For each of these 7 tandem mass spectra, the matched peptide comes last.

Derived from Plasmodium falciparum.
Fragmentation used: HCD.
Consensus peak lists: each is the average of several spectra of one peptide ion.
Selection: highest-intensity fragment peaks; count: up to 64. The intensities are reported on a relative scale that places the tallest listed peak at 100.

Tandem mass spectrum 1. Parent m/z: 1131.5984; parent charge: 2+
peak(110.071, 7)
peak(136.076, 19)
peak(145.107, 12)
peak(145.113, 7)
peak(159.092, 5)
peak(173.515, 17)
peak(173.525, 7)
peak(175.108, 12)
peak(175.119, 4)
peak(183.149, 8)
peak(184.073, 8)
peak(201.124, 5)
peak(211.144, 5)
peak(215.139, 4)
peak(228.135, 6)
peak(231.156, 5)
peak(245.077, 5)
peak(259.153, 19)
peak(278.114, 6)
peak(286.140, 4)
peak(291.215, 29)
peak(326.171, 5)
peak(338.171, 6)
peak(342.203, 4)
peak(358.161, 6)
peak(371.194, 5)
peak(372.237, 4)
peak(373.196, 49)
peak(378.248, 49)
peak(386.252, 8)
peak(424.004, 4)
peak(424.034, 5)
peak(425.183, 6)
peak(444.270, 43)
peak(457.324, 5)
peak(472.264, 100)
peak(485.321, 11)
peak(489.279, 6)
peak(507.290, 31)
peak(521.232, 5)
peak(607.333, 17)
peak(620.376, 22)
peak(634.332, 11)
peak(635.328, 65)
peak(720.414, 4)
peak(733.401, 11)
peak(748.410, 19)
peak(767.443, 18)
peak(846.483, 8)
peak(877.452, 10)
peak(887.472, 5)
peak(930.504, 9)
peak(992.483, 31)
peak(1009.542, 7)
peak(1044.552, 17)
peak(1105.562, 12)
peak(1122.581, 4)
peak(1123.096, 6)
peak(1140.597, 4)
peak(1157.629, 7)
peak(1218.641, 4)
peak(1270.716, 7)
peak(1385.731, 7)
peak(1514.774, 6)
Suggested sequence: [iTRAQ4plex]-NNVYIEDLINYFIESK[iTRAQ4plex]
Conf.: 0.99
Mods: an iTRAQ 4-plex tag on the N-terminus and an iTRAQ 4-plex tag on K16; Theoretical neutral mass: 2261.1823 Da; Share of listed intensity explained: 78%; Backbone bonds with an ion: 15 of 15; Order not shown by the fragments: none
Fragment ions: {"immonium Y": 136.076, "intact tag": 145.107, "int(IN)": 228.135, "a1": 231.156, "int(ED)": 245.077, "b1": 259.153, "int(NY)": 278.114, "y1": 291.215, "int(DLI)": 342.203, "int(IED)": 358.161, "b2": 373.196, "y2": 378.248, "int(NYF)": 425.183, "a3": 444.270, "b3": 472.264, "y3-H2O": 489.279, "y3": 507.290, "int(YIED)": 521.232, "a4": 607.333, "y4": 620.376, "b4": 635.328, "a5": 720.414, "b5": 748.410, "y5": 767.443, "b6": 877.452, "y6": 930.504, "b7": 992.483, "y7": 1044.552, "b8": 1105.562, "precursor-H2O^2+": 1122.581, "precursor-NH3^2+": 1123.096, "y8-NH3": 1140.597, "y8": 1157.629, "b9": 1218.641, "y9": 1270.716, "y10": 1385.731, "y11": 1514.774}

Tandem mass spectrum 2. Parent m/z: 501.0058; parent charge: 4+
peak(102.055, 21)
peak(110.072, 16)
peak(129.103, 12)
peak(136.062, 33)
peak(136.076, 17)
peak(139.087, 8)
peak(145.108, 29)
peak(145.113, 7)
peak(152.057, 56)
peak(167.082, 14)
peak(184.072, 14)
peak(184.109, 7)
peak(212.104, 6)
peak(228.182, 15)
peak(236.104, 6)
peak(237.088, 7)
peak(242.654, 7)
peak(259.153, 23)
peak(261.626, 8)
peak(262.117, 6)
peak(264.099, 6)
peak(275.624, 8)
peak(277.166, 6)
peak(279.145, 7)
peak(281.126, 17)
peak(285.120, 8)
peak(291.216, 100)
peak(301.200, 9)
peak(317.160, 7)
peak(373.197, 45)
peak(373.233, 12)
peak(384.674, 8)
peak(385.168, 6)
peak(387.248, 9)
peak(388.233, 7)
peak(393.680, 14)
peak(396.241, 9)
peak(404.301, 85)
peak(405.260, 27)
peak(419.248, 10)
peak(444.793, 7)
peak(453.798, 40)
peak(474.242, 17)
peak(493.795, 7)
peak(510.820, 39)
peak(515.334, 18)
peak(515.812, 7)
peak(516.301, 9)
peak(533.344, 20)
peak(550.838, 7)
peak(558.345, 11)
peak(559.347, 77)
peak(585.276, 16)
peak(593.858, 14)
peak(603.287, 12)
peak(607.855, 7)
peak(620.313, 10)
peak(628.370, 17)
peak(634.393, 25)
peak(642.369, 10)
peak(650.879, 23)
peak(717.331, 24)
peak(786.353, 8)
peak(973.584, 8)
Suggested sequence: [iTRAQ4plex]-NNETNS[Phospho]PNK[iTRAQ4plex]TELK[iTRAQ4plex]
Conf.: 0.98
Mods: an iTRAQ 4-plex tag on the N-terminus, phosphorylation on S6, an iTRAQ 4-plex tag on K9 and an iTRAQ 4-plex tag on K13; Theoretical neutral mass: 1999.9941 Da; Share of listed intensity explained: 60%; Backbone bonds with an ion: 11 of 12; Order not shown by the fragments: E3-T4
Fragment ions: {"immonium E": 102.055, "intact tag": 145.108, "int(PN-CO)": 184.109, "int(PN)": 212.104, "b1": 259.153, "y1": 291.216, "b2": 373.197, "y7^3+": 373.233, "int(NK[iTRAQ4plex])": 387.248, "y2": 404.301, "y5-H2O^2+": 444.793, "y5^2+": 453.798, "a3": 474.242, "y6^2+": 510.820, "y3-H2O": 515.334, "y3": 533.344, "y7-NH3^2+": 550.838, "y7^2+": 559.347, "b4-H2O": 585.276, "y8-H3PO4^2+": 593.858, "b4": 603.287, "y4": 634.393, "y9-H3PO4^2+": 650.879, "b5": 717.331, "b6-H3PO4": 786.353}

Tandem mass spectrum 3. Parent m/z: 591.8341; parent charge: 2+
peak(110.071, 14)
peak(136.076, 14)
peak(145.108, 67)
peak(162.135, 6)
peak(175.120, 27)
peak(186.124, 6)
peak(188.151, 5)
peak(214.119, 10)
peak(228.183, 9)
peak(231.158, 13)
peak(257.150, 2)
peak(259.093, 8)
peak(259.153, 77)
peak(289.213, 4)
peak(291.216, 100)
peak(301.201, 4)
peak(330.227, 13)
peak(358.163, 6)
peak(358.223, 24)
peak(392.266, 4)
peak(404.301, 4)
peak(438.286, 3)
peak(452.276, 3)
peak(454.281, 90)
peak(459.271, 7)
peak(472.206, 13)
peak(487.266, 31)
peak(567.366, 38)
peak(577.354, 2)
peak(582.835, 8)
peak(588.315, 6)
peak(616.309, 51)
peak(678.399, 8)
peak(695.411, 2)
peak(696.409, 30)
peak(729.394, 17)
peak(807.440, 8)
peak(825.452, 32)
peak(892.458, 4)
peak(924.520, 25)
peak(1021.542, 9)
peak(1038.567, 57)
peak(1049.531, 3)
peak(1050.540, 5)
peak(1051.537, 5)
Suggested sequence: [iTRAQ4plex]-NVEEIYK[iTRAQ4plex]
Conf.: 0.99
Mods: an iTRAQ 4-plex tag on the N-terminus and an iTRAQ 4-plex tag on K7; Theoretical neutral mass: 1181.6536 Da; Share of listed intensity explained: 78%; Backbone bonds with an ion: 6 of 6; Order not shown by the fragments: none
Fragment ions: {"immonium Y": 136.076, "intact tag": 145.108, "a1": 231.158, "int(EE)": 259.093, "b1": 259.153, "y1": 291.216, "a2": 330.227, "int(VEE)": 358.163, "b2": 358.223, "y2": 454.281, "a3": 459.271, "b3": 487.266, "y3": 567.366, "precursor-H2O^2+": 582.835, "a4": 588.315, "b4": 616.309, "y4-H2O": 678.399, "y4": 696.409, "b5": 729.394, "y5-H2O": 807.440, "y5": 825.452, "b6": 892.458, "y6": 924.520}

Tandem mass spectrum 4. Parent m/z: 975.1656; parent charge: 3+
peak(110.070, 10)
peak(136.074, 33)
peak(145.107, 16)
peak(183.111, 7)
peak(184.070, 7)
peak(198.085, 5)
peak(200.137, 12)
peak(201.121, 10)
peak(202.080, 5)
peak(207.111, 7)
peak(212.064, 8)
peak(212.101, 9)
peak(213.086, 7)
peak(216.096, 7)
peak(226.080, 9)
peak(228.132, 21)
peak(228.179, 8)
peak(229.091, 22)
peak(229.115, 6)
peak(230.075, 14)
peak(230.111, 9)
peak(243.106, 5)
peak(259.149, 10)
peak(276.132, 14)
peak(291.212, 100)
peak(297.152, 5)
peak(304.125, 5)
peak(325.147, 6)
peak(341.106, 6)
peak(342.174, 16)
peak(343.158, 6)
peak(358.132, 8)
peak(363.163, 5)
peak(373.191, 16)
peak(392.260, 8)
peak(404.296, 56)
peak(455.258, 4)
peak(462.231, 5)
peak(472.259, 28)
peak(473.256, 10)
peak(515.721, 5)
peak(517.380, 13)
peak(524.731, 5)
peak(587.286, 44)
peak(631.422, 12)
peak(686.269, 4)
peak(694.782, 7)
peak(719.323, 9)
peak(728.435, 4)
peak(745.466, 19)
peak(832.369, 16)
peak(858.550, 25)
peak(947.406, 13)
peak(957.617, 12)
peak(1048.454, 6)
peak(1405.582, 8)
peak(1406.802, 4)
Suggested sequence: [iTRAQ4plex]-NNVDMNNTQNDISSFQVLNNIIK[iTRAQ4plex]
Conf.: 0.99
Mods: an iTRAQ 4-plex tag on the N-terminus and an iTRAQ 4-plex tag on K23; Theoretical neutral mass: 2922.4749 Da; Share of listed intensity explained: 77%; Backbone bonds with an ion: 13 of 22; Order not shown by the fragments: M5-N6, N7-I12, S13-Q16
Fragment ions: {"intact tag": 145.107, "int(IS-H2O)": 183.111, "int(NT-H2O)": 198.085, "int(QV-CO)": 200.137, "int(IS)": 201.121, "int(ND-CO)": 202.080, "int(TQ-H2O)": 212.101, "int(NT)": 216.096, "int(QV)": 228.132, "int(NN)": 229.091, "int(DI)": 229.115, "int(ND)": 230.075, "int(TQ)": 230.111, "int(QN)": 243.106, "b1": 259.149, "int(FQ)": 276.132, "y1": 291.212, "int(LNN)": 342.174, "int(NDI)": 343.158, "int(QND)": 358.132, "int(SFQ)": 363.163, "b2": 373.191, "y2": 404.296, "int(QVLN)": 455.258, "int(SFQV)": 462.231, "b3": 472.259, "b3 isotope": 473.256, "y3": 517.380, "b4": 587.286, "y4": 631.422, "y5-NH3": 728.435, "y5": 745.466, "b6": 832.369, "y6": 858.550, "y7": 957.617, "y11": 1406.802}

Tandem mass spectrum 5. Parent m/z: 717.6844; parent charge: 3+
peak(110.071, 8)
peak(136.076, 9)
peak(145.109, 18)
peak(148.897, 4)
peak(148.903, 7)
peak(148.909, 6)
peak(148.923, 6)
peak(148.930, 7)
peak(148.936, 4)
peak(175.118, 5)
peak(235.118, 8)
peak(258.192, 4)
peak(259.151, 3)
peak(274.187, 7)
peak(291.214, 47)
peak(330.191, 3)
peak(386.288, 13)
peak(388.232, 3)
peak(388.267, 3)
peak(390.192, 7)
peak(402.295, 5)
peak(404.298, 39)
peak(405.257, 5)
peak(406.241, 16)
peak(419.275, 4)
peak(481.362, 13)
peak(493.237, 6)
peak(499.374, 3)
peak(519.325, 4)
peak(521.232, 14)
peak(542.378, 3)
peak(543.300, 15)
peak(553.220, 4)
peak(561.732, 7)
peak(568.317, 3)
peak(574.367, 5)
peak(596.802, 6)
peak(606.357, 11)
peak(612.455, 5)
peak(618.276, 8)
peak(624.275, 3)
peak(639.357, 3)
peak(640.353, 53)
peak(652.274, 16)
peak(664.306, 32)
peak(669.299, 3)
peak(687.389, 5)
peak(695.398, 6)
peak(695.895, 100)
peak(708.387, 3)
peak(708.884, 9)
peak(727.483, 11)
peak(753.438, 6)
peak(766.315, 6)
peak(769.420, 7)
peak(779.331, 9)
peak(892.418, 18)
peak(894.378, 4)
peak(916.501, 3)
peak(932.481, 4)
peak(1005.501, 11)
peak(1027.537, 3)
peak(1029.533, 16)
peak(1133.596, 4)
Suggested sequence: [iTRAQ4plex]-NMMMNQNNLYLPHDK[iTRAQ4plex]
Conf.: 0.99
Mods: an iTRAQ 4-plex tag on the N-terminus and an iTRAQ 4-plex tag on K15; Theoretical neutral mass: 2150.0315 Da; Share of listed intensity explained: 36%; Backbone bonds with an ion: 12 of 14; Order not shown by the fragments: N7-L9
Fragment ions: {"immonium H": 110.071, "immonium Y": 136.076, "intact tag": 145.109, "b1": 259.151, "y1-NH3": 274.187, "y1": 291.214, "y2-H2O": 388.232, "b2": 390.192, "y2": 406.241, "a3": 493.237, "b3": 521.232, "y3": 543.300, "a4": 624.275, "y4": 640.353, "b4": 652.274, "y5": 753.438, "b5": 766.315, "b6": 894.378, "y6": 916.501}

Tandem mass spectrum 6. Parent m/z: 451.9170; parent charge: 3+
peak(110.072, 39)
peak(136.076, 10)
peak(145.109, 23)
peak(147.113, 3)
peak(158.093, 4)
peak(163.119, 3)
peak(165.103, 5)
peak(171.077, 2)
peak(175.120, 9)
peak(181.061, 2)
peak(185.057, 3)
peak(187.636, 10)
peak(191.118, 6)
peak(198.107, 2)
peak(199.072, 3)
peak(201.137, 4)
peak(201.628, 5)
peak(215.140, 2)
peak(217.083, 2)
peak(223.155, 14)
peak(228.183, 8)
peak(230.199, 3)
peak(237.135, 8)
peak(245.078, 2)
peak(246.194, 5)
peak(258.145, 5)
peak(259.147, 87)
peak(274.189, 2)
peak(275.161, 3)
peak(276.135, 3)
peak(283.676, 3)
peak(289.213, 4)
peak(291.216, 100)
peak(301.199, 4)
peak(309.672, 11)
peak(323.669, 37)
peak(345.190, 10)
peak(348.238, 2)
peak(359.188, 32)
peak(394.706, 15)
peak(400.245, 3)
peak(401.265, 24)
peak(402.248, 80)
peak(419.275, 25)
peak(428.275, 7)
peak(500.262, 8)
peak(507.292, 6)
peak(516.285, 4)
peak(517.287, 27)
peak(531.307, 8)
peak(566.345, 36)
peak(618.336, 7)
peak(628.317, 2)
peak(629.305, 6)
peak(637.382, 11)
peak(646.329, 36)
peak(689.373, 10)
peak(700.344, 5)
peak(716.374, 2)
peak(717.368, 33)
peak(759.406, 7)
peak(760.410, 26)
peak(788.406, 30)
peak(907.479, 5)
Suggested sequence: [iTRAQ4plex]-RTDEAAFQK[iTRAQ4plex]
Conf.: 0.99
Mods: an iTRAQ 4-plex tag on the N-terminus and an iTRAQ 4-plex tag on K9; Theoretical neutral mass: 1352.7292 Da; Share of listed intensity explained: 66%; Backbone bonds with an ion: 6 of 8; Order not shown by the fragments: R1-D3
Fragment ions: {"intact tag": 145.109, "int(TD-H2O)": 199.072, "int(TD)": 217.083, "int(DE)": 245.078, "b3^2+": 259.147, "y1-NH3": 274.189, "y3-NH3^2+": 275.161, "int(FQ)": 276.135, "y3^2+": 283.676, "y1": 291.216, "b4^2+": 323.669, "b5^2+": 359.188, "b6^2+": 394.706, "y2-H2O": 401.265, "y2": 419.275, "b3-NH3": 500.262, "b3": 517.287, "y3": 566.345, "a4": 618.336, "b4-H2O": 628.317, "b4-NH3": 629.305, "y4": 637.382, "b4": 646.329, "a5": 689.373, "b5-NH3": 700.344, "b5": 717.368, "a6": 760.410, "b6": 788.406}

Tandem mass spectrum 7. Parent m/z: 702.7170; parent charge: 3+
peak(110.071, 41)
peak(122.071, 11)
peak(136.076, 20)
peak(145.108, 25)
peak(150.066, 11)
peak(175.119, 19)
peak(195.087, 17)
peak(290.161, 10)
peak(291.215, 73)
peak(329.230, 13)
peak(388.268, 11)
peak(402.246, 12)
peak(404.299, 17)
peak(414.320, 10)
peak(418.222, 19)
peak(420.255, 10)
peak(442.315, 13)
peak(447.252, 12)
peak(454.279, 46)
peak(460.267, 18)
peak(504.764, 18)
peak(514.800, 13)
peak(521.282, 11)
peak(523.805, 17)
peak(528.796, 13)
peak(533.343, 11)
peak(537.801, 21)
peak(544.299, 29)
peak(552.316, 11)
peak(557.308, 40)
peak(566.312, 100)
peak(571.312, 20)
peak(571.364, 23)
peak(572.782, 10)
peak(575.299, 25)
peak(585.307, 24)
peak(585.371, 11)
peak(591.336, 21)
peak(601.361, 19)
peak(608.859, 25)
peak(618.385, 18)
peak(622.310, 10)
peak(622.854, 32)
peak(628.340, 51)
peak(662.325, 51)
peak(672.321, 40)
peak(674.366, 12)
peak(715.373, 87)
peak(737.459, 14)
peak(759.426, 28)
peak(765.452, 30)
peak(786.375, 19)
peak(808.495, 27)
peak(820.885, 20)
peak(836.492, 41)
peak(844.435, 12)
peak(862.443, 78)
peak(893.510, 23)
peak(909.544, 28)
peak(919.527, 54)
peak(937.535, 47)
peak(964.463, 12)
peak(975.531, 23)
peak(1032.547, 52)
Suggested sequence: [iTRAQ4plex]-RVFAFATHGLFSGPAIDR
Conf.: 0.99
Mods: an iTRAQ 4-plex tag on the N-terminus; Theoretical neutral mass: 2105.1292 Da; Share of listed intensity explained: 55%; Backbone bonds with an ion: 10 of 17; Order not shown by the fragments: R1-A4, G13-D17
Fragment ions: {"immonium H": 110.071, "intact tag": 145.108, "y1": 175.119, "int(HG)": 195.087, "b7-H2O^2+": 460.267, "b8-H2O^2+": 528.796, "b8^2+": 537.801, "b9-H2O^2+": 557.308, "b9^2+": 566.312, "y11^2+": 585.307, "b4-NH3": 601.361, "b4": 618.385, "b10^2+": 622.854, "y6": 628.340, "y7": 715.373, "a5": 737.459, "b5": 765.452, "a6": 808.495, "b6": 836.492, "y8-H2O": 844.435, "y8": 862.443, "a7": 909.544, "b7-H2O": 919.527, "b7": 937.535, "y9": 975.531, "y10": 1032.547}